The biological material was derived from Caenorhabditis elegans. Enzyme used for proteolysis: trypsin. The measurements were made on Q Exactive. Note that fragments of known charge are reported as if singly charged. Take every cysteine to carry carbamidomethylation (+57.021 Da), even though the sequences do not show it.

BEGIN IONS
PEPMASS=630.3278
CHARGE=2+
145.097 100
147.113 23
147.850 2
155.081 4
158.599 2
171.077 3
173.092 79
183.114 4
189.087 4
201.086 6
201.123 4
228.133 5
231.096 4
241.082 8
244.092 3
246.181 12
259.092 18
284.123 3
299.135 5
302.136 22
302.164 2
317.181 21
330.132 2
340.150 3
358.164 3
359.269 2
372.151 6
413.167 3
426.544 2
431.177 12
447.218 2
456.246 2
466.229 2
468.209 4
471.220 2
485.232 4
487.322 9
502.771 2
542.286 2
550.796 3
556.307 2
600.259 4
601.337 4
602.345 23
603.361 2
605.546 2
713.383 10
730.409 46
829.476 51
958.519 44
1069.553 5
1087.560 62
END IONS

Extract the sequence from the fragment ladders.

Taking the precursor at m/z 630.3278 with its charge of 2+, we get a neutral mass of 1258.641 Da.

y ions in order from the C-terminus, measured from water plus a proton (19.018):
y1 147.113: +128.095 = K
y2 246.181: +99.068 = V
y4 487.322: +241.141 = a gap that may be L/I + Q (this step gives no order)
y5 602.345: +115.023 = D
y6 730.409: +128.064 = Q
y7 829.476: +99.067 = V
y8 958.519: +129.043 = E
y9 1087.560: +129.041 = E
From: last y ion; to: whole peptide (MH+); difference: 172.09 = a gap that may be A + T (this step gives no order)

b series (read from the N-terminus; start 1.007, a proton):
b2 173.092: +172.085 = a gap that may be A + T (this step gives no order)
b3 302.136: +129.044 = E
b4 431.177: +129.041 = E

That gives (172.085 Da)EEVQD(241.141 Da)VK; these steps do not settle the rest.

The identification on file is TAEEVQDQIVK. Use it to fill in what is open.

TA accounts for the 172.085 gap (calc. 172.085).
QI accounts for the 241.141 gap (calc. 241.143).
The whole peptide comes to 1258.640 Da, against 1258.641 measured.

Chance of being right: 99%
Fragment assignments:
145.097 → a2
147.113 → y1
155.081 → b2-H2O
173.092 → b2
201.086 → internal AE
228.133 → internal VQ
231.096 → internal EE-CO
241.082 → internal EE-H2O
244.092 → internal QD
246.181 → y2
259.092 → internal EE
284.123 → b3-H2O
302.136 → b3
330.132 → internal AEE
372.151 → internal QDQ
413.167 → b4-H2O
431.177 → b4
456.246 → internal DQIV
471.220 → internal VQDQ
485.232 → internal QDQI
487.322 → y4
602.345 → y5
713.383 → y6-NH3
730.409 → y6
829.476 → y7
958.519 → y8
1069.553 → y9-H2O
1087.560 → y9